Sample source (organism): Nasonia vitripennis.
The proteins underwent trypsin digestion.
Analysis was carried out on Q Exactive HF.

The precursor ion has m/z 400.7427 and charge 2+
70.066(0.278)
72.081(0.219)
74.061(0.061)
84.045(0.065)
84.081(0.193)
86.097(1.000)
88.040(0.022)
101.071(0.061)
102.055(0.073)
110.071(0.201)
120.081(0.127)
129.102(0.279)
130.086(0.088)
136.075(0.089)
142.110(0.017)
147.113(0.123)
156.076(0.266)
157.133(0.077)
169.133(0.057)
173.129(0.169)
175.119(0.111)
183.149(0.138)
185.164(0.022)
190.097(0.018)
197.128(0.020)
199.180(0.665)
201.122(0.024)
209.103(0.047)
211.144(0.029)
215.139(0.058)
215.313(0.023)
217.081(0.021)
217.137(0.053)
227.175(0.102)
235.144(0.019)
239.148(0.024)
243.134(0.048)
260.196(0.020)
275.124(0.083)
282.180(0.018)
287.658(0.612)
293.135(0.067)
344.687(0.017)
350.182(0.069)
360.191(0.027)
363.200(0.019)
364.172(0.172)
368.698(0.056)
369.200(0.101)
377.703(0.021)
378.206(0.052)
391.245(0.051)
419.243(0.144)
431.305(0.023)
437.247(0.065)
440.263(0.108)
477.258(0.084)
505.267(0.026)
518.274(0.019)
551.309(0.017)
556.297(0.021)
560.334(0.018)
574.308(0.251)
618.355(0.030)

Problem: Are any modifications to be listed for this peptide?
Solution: No.

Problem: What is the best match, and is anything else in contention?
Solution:
1. LIPIAHH - 0.99

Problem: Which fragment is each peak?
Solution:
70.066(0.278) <imm. P>
72.081(0.219) <?>
74.061(0.061) <?>
84.045(0.065) <?>
84.081(0.193) <?>
86.097(1.000) <imm. L/I>
88.040(0.022) <?>
101.071(0.061) <?>
102.055(0.073) <?>
110.071(0.201) <imm. H>
120.081(0.127) <?>
129.102(0.279) <?>
130.086(0.088) <?>
136.075(0.089) <?>
142.110(0.017) <?>
147.113(0.123) <?>
156.076(0.266) <y1>
157.133(0.077) <?>
169.133(0.057) <?>
173.129(0.169) <?>
175.119(0.111) <?>
183.149(0.138) <int IP-CO>
185.164(0.022) <?>
190.097(0.018) <?>
197.128(0.020) <?>
199.180(0.665) <a2>
201.122(0.024) <?>
209.103(0.047) <int AH>
211.144(0.029) <int IP>
215.139(0.058) <?>
215.313(0.023) <?>
217.081(0.021) <?>
217.137(0.053) <?>
227.175(0.102) <b2>
235.144(0.019) <?>
239.148(0.024) <?>
243.134(0.048) <?>
260.196(0.020) <?>
275.124(0.083) <y2-H2O>
282.180(0.018) <int PIA>
287.658(0.612) <y5++>
293.135(0.067) <y2>
344.687(0.017) <?>
350.182(0.069) <?>
360.191(0.027) <?>
363.200(0.019) <?>
364.172(0.172) <y3>
368.698(0.056) <?>
369.200(0.101) <?>
377.703(0.021) <?>
378.206(0.052) <?>
391.245(0.051) <?>
419.243(0.144) <?>
431.305(0.023) <?>
437.247(0.065) <?>
440.263(0.108) <?>
477.258(0.084) <y4>
505.267(0.026) <?>
518.274(0.019) <?>
551.309(0.017) <?>
556.297(0.021) <?>
560.334(0.018) <?>
574.308(0.251) <y5>
618.355(0.030) <?>